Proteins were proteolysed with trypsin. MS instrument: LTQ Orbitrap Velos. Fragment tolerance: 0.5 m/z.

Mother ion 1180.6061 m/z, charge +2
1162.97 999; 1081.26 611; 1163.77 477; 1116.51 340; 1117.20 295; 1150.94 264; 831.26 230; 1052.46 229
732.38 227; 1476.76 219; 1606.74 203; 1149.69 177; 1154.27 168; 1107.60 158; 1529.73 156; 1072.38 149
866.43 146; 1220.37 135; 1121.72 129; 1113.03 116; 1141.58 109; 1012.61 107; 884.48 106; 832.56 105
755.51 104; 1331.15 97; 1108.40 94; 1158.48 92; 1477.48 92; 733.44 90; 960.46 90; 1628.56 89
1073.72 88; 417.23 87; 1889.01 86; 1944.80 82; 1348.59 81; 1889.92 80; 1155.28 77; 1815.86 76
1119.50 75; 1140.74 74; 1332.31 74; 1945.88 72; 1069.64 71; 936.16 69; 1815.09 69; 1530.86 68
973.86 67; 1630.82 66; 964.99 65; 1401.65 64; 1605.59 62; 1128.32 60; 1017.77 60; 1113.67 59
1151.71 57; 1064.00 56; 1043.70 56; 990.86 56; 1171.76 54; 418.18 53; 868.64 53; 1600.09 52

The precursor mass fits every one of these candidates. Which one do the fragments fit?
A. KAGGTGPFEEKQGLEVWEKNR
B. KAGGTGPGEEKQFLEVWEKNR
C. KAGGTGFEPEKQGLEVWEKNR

Candidate B. b and y ions matched: 14 for A, 22 for B and 14 for C.

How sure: secure
Peak identities:
| m/z | ion |
|---|---|
| 417.23 | y3 +KNR |
| 732.38 | y5 +WE |
| 831.26 | y6 +V |
| 960.46 | y7 +E |
| 1073.72 | y8 +L |
| 1220.37 | y9 +F |
| 1348.59 | y10 +Q |
| 1476.76 | y11 +K |
| 1889.01 | y15 |
| 1052.46 | y18++ +GTG |
| 1081.26 | y19++ +G |
| 1116.51 | y20++ +A |
| 755.51 | b9 |
| 884.48 | b10 +E |
| 1012.61 | b11 +K |
| 1140.74 | b12 +Q |
| 1529.73 | b15 +FLE |
| 1815.09 | b17 +VW |
| 936.16 | y15-H2O++ |
| 1043.70 | y18-H2O++ |
| 1107.60 | y20-H2O++ |
| 866.43 | b10-H2O |
| 1171.76 | precursor-H2O++ |
| 733.44 | y5 isotope |
| 1530.86 | b15 isotope |
| 1889.92 | y15 isotope |